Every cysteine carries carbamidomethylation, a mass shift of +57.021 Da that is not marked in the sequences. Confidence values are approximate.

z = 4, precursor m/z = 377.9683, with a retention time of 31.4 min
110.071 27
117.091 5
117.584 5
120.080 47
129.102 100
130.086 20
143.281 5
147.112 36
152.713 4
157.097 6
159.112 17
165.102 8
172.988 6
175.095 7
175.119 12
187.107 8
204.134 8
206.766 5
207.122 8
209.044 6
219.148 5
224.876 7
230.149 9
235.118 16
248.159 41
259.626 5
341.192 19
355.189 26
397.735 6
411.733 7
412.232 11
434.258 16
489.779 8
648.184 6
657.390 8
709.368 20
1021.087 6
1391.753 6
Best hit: AKFQPHLVGPSVTK
Est. probability: 0.90
Alternative assignments: none
Monoisotopic mass: 1507.8511 Da; Precursor mass error: -4.6 ppm; Intensity explained: 75%; Bonds covered: 6 of 13; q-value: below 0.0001; Protein match: Uncharacterized protein (NITMOv2_1415, A0A0K2GB78); Location: 82-95; Neutral mass: 1507.844 Da; Order not shown by the fragments: A1-H6, V8-G9, S11-V12
Labelled peaks: 147.112 is y1 +K; 248.159 is y2 +T; 434.258 is y4 +SV; 709.368 is b6; 355.189 is b6²⁺; 411.733 is b7²⁺ +L; 489.779 is b9²⁺ +VG; 129.102 is y1-H2O; 130.086 is y1-NH3; 230.149 is y2-H2O; 165.102 is b3-H2O²⁺; 157.097 is int. VG; 159.112 is int. SV-CO; 187.107 is int. SV; 207.122 is int. PH-CO; 235.118 is int. PH; 110.071 is imm(H); 120.080 is imm(F)

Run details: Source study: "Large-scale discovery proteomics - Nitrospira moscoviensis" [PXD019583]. Taxon: Nitrospira moscoviensis. Digestion protease: trypsin. Instrument of acquisition: Q Exactive.